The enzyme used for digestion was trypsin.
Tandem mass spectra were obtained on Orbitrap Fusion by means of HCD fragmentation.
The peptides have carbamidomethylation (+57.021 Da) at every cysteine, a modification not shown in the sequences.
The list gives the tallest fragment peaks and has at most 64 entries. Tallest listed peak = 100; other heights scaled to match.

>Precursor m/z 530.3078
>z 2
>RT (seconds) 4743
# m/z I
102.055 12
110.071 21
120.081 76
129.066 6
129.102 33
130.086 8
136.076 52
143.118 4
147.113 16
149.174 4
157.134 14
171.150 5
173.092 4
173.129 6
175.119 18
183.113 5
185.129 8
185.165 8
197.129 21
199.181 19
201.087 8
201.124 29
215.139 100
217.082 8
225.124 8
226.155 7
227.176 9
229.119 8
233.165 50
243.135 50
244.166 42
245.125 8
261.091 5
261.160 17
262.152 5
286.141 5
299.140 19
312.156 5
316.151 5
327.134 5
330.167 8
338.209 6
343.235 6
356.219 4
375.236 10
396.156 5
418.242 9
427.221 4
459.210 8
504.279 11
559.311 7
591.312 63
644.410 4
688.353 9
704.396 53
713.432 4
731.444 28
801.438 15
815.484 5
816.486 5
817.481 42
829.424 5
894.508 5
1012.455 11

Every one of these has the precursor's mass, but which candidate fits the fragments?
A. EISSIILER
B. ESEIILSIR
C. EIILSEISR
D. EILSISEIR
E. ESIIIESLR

Answer: C

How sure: 99%
Marked peaks:
m/z 215.139: a2
m/z 591.312: y5
m/z 704.396: y6
m/z 243.135: b2
m/z 817.481: y7
m/z 175.119: y1
m/z 102.055: a1
m/z 504.279: y4
m/z 375.236: y3
m/z 245.125: y2-17
m/z 330.167: int(LSE)
m/z 225.124: b2-18
m/z 338.209: b3-18
m/z 312.156: int(LSE-18)
m/z 262.152: y2
m/z 356.219: b3
Likely interfering peptide: FLLESEVPK (2+, m/z 531.30): y1 147.113, y2 244.166, b2 261.160, y3 343.235, y5 559.311, y6 688.353, y7 801.438